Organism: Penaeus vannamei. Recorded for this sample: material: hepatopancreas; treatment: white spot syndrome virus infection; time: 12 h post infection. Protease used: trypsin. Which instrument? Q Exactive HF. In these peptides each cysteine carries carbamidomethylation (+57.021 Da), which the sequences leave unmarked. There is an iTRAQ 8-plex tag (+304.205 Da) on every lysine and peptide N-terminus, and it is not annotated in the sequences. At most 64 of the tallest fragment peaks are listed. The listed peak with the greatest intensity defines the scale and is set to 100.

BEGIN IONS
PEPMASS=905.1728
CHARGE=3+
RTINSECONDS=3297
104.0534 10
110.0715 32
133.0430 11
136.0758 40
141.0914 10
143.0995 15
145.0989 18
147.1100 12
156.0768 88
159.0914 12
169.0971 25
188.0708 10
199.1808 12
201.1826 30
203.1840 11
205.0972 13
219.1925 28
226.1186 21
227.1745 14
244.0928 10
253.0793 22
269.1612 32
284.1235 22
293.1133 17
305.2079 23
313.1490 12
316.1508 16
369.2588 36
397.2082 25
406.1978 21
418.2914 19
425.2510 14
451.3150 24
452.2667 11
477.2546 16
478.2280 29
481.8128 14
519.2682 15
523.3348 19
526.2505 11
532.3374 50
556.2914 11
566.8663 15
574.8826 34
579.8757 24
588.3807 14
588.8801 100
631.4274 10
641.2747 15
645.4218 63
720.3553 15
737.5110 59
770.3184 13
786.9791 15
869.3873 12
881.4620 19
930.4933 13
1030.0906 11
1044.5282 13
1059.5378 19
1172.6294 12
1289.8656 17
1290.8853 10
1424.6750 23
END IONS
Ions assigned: 156.0768: y1 +H, 269.1612: y2 +I, 425.2510: y4 +GV, 556.2914: y5 +M, 1424.6750: y13, 737.5110: b1 +K, 369.2588: b1^2, 481.8128: b3^2 +PQ, 532.3374: b4^2 +T, 588.8801: b5^2 +L, 645.4218: b6^2 +I, 786.9791: b9^2 +PAD, 1030.0906: b13^2, 523.3348: b4-H2O^2, 579.8757: b5-H2O^2, 169.0971: PA internal, 199.1808: LI-CO internal, 226.1186: PQ internal, 227.1745: LI internal, 284.1235: PAD internal, 397.2082: IPAD internal, 526.2505: PADIE internal, 641.2747: PADIED internal, 104.0534: imm. M, 110.0715: imm. H
Peptide matches:
#1 KPQTLIPADIEDEVMGVIH (99%)
Modifications: only the fixed ones; Theoretical neutral mass: 2712.4982 Da; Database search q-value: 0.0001; Measured neutral mass: 2712.497 Da; Residues the ladder does not order: P2-Q3, P7-D9, I10-E13, G16-V17